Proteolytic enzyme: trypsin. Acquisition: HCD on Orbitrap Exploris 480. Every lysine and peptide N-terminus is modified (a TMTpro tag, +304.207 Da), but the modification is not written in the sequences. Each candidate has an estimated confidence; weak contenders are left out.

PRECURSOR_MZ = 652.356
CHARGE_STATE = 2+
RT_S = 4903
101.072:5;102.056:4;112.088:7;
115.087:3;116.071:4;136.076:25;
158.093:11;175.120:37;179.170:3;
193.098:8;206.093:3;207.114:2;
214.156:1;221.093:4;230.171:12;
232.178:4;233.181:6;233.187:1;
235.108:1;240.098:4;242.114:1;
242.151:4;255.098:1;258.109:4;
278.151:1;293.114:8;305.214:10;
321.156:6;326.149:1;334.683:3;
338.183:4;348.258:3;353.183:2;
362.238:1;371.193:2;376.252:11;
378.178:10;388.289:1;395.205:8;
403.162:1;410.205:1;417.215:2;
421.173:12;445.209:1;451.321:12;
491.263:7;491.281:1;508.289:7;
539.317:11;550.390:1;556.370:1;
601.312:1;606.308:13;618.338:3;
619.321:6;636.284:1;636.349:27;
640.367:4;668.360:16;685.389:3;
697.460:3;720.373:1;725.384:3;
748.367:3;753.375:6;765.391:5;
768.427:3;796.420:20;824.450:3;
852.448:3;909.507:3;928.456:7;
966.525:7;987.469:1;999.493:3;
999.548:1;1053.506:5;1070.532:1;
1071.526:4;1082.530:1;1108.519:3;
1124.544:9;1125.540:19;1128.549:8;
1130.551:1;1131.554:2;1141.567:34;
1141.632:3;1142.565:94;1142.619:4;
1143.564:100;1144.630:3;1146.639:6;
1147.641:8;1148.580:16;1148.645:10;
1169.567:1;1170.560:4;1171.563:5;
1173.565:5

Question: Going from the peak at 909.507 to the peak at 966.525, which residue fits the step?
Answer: The two peaks differ by 57.018; this matches glycine (G), residue mass 57.021.

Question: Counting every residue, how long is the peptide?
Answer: It has 8 residues.

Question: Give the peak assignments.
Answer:
imm(Q)	101.07
imm(E)	102.06
imm(R-17)	112.09
imm(Y)	136.08
y1-17	158.09
y1	175.12
intact tag	305.21
y2-17	321.16
y2	338.18
a1	348.26
internal EQL-18	353.18
internal EQL	371.19
b1	376.25
y3-17	378.18
y3	395.21
internal YEQ-18	403.16
internal YEQ	421.17
y4-17	491.26
y4	508.29
b2	539.32
y5-17	619.32
y5	636.35
a3	640.37
b3	668.36
y6-17	748.37
y6	765.39
a4	768.43
b4	796.42
b5	909.51
y7	928.46
b6	966.53

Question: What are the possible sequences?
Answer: AYEQLGYR (0.99)

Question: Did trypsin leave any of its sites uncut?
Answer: None were missed.

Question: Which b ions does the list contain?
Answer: b1, b2, b3, b4, b5 and b6.

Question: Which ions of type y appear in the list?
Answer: y1, y2, y3, y4, y5, y6 and y7.